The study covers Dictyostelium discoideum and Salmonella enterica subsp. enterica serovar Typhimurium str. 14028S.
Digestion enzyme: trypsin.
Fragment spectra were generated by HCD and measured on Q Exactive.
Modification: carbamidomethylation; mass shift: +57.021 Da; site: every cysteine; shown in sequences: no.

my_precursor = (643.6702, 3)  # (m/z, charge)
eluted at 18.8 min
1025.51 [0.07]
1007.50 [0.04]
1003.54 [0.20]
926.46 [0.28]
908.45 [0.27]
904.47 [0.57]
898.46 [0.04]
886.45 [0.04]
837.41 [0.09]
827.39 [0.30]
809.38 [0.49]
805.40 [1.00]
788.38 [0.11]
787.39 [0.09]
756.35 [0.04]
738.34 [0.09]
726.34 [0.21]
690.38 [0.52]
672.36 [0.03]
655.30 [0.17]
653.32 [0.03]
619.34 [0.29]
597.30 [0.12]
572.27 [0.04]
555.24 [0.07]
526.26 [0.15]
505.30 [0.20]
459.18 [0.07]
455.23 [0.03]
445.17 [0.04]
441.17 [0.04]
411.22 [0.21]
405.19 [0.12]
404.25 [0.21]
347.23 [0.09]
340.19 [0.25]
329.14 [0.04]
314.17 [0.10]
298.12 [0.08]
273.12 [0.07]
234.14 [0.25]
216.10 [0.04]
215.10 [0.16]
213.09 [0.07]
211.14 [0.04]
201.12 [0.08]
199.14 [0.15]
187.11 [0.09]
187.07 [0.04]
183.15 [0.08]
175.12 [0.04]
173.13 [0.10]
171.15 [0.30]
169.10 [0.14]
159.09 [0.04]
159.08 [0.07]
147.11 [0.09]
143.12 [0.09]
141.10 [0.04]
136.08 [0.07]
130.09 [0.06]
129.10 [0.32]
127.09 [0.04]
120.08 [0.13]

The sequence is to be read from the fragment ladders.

Precursor neutral mass is 1927.989 Da (m/z 643.6702, charge state 3+).

Stepping through the y ions from the C-terminus, beginning from water plus a proton (19.018):
y1 147.11: +128.09 = K
y2 234.14: +87.03 = S
y3 347.23: +113.09 = L/I
y4 404.25: +57.02 = G
y5 505.30: +101.05 = T
y6 619.34: +114.04 = N
y7 690.38: +71.04 = A
y8 805.40: +115.02 = D
y9 904.47: +99.07 = V
y10 1003.54: +99.07 = V
Intact peptide (MH+) less the final y ion: 925.46 = a gap, not read here

b-ion series, N-terminus onward, starting at 1.007 (a proton):
b2 169.10: +168.09 = perhaps A + P (order unknown)
b4 411.22: +242.12 = perhaps E + L/I, or K + N, or N + Q (order unknown)
b5 597.30: +186.08 = W
b6 726.34: +129.04 = E
b7 827.39: +101.05 = T
b8 926.46: +99.07 = V

Sequence with mass gaps: {168.09}{242.12}WETVVVDANTGLSK. Read L as L or I.

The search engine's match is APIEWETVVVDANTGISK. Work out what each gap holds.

The gap of 168.09 is AP, calculated 168.090.
The gap of 242.12 is IE, calculated 242.127.
Whole peptide: calculated 1927.989 Da, measured 1927.989.

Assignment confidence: 0.99
Labelled peaks:
147.11: y1
234.14: y2
347.23: y3
404.25: y4
505.30: y5
619.34: y6
690.38: y7
805.40: y8
904.47: y9
1003.54: y10
169.10: b2
411.22: b4
597.30: b5
726.34: b6
827.39: b7
926.46: b8
129.10: y1-H2O
130.09: y1-NH3
787.39: y8-H2O
788.38: y8-NH3
886.45: y9-H2O
809.38: b7-H2O
908.45: b8-H2O
141.10: a2
898.46: a8
159.08: internal TG
171.15: internal VV-CO
173.13: internal TV-CO
183.15: internal PI-CO
187.07: internal DA
187.11: internal VD-CO
199.14: internal VV
201.12: internal TV
211.14: internal PI
215.10: internal VD
216.10: internal NT
273.12: internal NTG
314.17: internal VVD
340.19: internal PIE
445.17: internal EWE
526.26: internal PIEW
655.30: internal PIEWE
756.35: internal PIEWET
159.09: imm(W)